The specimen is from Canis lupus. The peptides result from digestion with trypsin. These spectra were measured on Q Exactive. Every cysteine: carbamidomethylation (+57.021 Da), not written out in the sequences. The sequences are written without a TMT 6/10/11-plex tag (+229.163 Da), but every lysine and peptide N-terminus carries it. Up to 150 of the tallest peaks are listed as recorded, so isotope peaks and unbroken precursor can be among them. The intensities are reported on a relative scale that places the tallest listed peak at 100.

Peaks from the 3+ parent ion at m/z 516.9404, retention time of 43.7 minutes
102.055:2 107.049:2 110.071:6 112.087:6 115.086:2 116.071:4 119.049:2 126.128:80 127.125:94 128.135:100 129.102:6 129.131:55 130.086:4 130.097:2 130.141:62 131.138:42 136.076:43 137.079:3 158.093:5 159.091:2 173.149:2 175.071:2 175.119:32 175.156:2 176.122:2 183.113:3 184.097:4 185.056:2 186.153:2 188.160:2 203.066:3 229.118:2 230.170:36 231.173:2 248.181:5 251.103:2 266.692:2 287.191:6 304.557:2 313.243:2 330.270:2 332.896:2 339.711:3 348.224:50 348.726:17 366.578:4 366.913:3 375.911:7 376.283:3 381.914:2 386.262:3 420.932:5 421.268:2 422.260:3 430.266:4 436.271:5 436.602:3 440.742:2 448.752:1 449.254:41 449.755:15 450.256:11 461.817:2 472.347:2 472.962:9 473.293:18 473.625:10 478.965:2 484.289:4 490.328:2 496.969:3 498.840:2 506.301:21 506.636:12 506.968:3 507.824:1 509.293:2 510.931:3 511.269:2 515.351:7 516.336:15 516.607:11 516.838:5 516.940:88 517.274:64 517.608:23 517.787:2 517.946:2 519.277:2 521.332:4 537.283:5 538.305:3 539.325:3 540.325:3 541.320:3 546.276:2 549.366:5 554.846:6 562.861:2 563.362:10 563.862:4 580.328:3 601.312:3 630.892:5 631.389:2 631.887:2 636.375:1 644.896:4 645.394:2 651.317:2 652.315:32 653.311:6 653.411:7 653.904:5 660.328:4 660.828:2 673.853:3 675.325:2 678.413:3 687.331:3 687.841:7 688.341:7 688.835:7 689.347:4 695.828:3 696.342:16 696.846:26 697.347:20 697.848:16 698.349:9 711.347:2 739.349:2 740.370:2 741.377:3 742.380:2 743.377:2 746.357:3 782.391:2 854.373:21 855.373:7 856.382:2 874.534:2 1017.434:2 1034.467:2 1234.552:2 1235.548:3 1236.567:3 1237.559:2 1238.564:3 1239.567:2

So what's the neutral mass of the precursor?
Taking the proton mass 1.00728 off the m/z and then multiplying by 3 gives 1547.799 Da.

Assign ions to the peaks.
175.119 = y1 +R, 266.692 = y2^2 +K, 348.224 = y3^2 +Y, 449.254 = y5^2 +SD, 287.191 = b1 +G, 537.283 = b3 +YS, 652.315 = b4 +D, 739.349 = b5 +S, 854.373 = b6 +D, 1017.434 = b7 +Y, 158.093 = y1-NH3, 678.413 = y3-NH3, 339.711 = y3-NH3^2, 440.742 = y5-NH3^2, 519.277 = b3-H2O, 422.260 = a2, 509.293 = a3, 711.347 = a5, 516.940 = precursor^3, 175.071 = int. SD-CO, 185.056 = int. SD-H2O, 203.066 = int. SD, 251.103 = int. YS, 521.332 = int. YK, 112.087 = Imm-R-NH3, 136.076 = Imm-Y, 230.170 = tag ion, 126.128 = reporter ion, 127.125 = reporter ion, 128.135 = reporter ion, 129.131 = reporter ion, 130.141 = reporter ion, 131.138 = reporter ion, 137.079 = Imm-Y iso1, 176.122 = y1 iso1, 231.173 = tag ion iso1, 348.726 = y3^2 iso1, 449.755 = y5^2 iso1, 450.256 = y5^2 iso2, 517.274 = precursor^3 iso1, 517.608 = precursor^3 iso2, 517.946 = precursor^3 iso3, 855.373 = b6 iso1, 856.382 = b6 iso2

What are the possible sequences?
* GYSDSDYKR (very strong)
Probable second peptide in the scan: EGGGASLAEYHAR, 3+, precursor 516.27. Ions: 546.276 = y4, 601.312 = b5, 675.325 = y5, 746.357 = y6